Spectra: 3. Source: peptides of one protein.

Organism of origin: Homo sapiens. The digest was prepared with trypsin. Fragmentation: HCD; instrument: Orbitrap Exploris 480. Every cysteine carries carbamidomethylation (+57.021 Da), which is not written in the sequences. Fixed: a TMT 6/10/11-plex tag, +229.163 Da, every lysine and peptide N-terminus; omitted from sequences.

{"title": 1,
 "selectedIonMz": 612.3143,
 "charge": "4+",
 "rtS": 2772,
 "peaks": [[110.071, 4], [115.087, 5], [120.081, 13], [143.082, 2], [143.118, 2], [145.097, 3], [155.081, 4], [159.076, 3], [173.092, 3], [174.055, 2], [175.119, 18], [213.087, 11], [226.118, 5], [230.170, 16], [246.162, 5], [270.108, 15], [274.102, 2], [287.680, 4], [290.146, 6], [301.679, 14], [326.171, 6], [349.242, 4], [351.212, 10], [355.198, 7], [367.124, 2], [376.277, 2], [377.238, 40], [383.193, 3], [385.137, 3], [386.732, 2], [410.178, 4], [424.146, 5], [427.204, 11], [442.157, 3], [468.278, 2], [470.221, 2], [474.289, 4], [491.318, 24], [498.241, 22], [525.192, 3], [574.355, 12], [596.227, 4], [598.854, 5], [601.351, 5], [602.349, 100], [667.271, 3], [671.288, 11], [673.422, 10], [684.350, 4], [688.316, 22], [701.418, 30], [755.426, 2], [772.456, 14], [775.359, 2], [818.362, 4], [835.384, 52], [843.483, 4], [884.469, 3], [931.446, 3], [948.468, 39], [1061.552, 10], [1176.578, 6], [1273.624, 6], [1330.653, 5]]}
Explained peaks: b3 602.349; y6 835.384; b1 377.238; y7 948.468; b4 701.418; y4 498.241; y5 688.316; y1 175.119; intact tag 230.170; int(DGP) 270.108; b5 772.456; Imm-F 120.081; a3 574.355; y5-NH3 671.288; int(PD) 213.087; y3 427.204; y8 1061.552; a4 673.422; y9 1176.578; y2 290.146; y10 1273.624; int(PDI) 326.171; y11 1330.653; int(PQ) 226.118; int(AA-CO) 115.087; b2 474.289; a1 349.242; y6-NH3 818.362; Imm-H 110.071; y3-NH3 410.178; int(GP) 155.081; int(AT) 173.092; int(GPDI) 383.193; int(TG) 159.076; int(DGPD) 385.137; y7-NH3 931.446; int(AT-CO) 145.097; int(TGD) 274.102; b5-NH3 755.426; int(AA) 143.082
Best hit: FPQVAATGDGPDIIFW[Trp->Kynurenin]AHDR
Match confidence: fairly confident, 90%

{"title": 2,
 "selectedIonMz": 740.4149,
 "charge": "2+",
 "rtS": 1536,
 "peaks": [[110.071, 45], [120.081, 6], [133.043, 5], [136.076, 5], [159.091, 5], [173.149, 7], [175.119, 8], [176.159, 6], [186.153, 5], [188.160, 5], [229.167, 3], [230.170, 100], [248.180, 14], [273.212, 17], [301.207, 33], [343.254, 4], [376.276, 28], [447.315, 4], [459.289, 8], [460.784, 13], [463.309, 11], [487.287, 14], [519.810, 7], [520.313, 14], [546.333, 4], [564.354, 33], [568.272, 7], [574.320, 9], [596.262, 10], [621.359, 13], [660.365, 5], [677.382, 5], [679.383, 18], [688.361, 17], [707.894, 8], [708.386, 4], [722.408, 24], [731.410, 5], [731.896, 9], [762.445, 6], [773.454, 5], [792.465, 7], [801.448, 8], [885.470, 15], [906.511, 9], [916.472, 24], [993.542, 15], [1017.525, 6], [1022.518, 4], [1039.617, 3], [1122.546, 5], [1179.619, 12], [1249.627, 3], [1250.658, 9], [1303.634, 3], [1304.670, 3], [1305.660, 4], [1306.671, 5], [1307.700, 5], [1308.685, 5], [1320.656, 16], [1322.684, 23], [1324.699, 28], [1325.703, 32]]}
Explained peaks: intact tag 230.170; y3 564.354; b1 301.207; y1 376.276; b6 916.472; y4 679.383; a1 273.212; b4 688.361; y7 993.542; b2 487.287; y8 1179.619; y2 463.309; p-NH3++ 731.896; b3 574.320; y6 906.511; b5 801.448; a2 459.289; y5 792.465; b7 1017.525; p-H2O++ 731.410; a5 773.454; Imm-W 159.091; a4 660.365
Best hit: AWSNIDTSK
Match confidence: confident, 99%

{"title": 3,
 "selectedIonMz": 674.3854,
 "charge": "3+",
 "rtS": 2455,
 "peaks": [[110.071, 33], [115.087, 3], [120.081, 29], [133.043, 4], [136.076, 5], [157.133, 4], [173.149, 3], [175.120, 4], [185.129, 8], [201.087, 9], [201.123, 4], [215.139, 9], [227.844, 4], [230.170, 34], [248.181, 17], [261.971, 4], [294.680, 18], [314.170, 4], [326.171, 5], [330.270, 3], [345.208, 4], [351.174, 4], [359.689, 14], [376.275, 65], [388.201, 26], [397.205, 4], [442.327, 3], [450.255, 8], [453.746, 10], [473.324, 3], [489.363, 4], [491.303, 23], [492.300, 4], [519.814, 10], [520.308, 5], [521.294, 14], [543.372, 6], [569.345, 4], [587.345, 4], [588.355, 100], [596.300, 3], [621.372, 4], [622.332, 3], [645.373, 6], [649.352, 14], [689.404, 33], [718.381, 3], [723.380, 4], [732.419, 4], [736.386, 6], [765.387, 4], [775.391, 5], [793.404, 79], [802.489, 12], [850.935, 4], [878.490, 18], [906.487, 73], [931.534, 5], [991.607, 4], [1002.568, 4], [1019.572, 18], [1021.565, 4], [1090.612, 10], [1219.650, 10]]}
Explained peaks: y3 588.355; b6 793.404; b7 906.487; y1 376.275; intact tag 230.170; y4 689.404; y2 491.303; b8 1019.572; a7 878.490; y3++ 294.680; b3 521.294; b4 649.352; y5 802.489; b9 1090.612; b10 1219.650; int(AE) 201.087; int(IT) 215.139; b2 450.255; int(LA) 185.129; b5 736.386; b6-H2O 775.391; Imm-Y 136.076; y6 931.534; y7 1002.568; y4++ 345.208; int(LA-CO) 157.133; int(LAE) 314.170
Best hit: GYAQSGLLAEITPDK
Match confidence: confident, 99%

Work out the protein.
Maltose/maltodextrin-binding periplasmic protein (malE, P0AEX9, Escherichia coli).

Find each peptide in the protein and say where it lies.
FPQVAATGDGPDIIFWAHDR (73-92), GYAQSGLLAEITPDK (95-109), AWSNIDTSK (257-265).

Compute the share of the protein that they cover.
Coverage = 44/396 residues = 11%.